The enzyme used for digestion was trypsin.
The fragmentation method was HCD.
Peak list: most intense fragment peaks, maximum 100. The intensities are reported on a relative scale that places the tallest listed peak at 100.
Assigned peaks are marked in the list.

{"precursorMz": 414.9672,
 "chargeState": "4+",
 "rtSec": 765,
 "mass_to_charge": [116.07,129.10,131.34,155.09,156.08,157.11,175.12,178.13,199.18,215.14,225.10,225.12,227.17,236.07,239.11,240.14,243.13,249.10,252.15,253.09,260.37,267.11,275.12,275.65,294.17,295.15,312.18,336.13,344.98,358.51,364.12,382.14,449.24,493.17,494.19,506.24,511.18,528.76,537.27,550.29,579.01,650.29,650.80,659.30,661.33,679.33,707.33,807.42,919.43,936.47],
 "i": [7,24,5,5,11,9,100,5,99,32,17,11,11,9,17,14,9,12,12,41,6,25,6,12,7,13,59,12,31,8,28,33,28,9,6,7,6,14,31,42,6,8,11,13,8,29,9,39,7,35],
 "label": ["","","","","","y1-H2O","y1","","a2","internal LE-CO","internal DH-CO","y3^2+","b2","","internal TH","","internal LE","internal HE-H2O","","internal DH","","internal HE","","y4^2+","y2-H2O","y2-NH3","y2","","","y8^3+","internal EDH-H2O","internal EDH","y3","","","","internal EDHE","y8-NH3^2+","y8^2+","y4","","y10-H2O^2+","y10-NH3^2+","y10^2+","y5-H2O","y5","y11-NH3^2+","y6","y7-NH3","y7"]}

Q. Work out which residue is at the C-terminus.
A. R, arginine.

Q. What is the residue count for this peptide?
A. The peptide is 13 residues long.

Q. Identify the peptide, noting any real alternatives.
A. ILLEDHEKETHHR
Conf.: high
Not ruled out: none close

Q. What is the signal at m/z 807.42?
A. The ion observed at m/z 807.42 is y6. It represents the last 6 residues (KETHHR), charge 1+.

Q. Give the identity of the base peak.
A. That peak, m/z 175.12, is y1: the last residue (R), charge 1+.

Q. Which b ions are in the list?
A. b2.

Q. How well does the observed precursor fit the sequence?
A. Theory gives m/z 414.9668; the error is then +1.0 ppm.